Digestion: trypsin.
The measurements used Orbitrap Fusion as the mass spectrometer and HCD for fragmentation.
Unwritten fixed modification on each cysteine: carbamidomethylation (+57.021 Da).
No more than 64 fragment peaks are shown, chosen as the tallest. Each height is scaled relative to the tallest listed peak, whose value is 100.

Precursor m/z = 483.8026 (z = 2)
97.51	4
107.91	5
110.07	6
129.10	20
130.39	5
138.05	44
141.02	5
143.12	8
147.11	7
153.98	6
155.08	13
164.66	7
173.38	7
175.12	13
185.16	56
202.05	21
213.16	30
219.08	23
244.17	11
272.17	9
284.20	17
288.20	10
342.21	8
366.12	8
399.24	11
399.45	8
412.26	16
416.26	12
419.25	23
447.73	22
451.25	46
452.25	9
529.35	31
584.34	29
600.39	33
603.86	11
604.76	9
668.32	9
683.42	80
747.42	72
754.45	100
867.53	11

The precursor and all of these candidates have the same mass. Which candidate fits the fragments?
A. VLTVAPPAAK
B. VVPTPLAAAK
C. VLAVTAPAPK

Result: C, VLAVTAPAPK. b and y ions that find a matching peak: 4 for A, 2 for B and 10 for C.

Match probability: 99%
Annotation: y1-H2O (129.10), y1 (147.11), a2 (185.16), b2 (213.16), y2 (244.17), b3 (284.20), y7++ (342.21), y4 (412.26), y6 (584.34), y7 (683.42), y8 (754.45), y9 (867.53)